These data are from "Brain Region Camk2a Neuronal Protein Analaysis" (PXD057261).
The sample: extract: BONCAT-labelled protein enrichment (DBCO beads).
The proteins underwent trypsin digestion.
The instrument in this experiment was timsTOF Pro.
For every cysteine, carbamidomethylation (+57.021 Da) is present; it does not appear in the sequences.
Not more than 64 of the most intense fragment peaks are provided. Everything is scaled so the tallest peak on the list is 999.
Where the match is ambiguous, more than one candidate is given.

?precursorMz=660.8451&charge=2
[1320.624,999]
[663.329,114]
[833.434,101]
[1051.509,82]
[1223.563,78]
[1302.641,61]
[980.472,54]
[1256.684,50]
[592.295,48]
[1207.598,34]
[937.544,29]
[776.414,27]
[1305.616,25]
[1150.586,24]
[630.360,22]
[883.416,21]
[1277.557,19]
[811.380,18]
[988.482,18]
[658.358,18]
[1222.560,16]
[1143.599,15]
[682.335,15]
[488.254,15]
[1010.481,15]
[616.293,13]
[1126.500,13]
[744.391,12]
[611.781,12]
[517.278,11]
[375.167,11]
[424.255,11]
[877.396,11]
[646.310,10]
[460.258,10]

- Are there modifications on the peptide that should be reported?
  Yes, the following: oxidation on M5.

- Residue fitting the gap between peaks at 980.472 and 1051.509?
  The gap equals 71.037 and corresponds to alanine (A), which has a residue mass of 71.037.

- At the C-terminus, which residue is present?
  K, lysine.

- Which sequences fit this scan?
  IGVAM[Oxidation]GIAGSDVSK
How sure: high, 99%

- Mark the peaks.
  * 592.295 = y6
* 663.329 = y7
* 776.414 = y8
* 833.434 = y9
* 980.472 = y10
* 1051.509 = y11
* 1150.586 = y12
* 1207.598 = y13
* 488.254 = b5
* 658.358 = b7
* 988.482 = b11
* 646.310 = y7-NH3
* 1143.599 = y13-CH4SO
* 424.255 = b5-CH4SO
* 460.258 = a5
* 630.360 = a7
* 375.167 = internal GVAM[Oxidation]

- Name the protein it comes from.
  Sodium/potassium-transporting ATPase subunit alpha-3 (Atp1a3, Q6PIC6), residues 720 to 733.

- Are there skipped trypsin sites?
  No.

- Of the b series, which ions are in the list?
  b5, b7 and b11.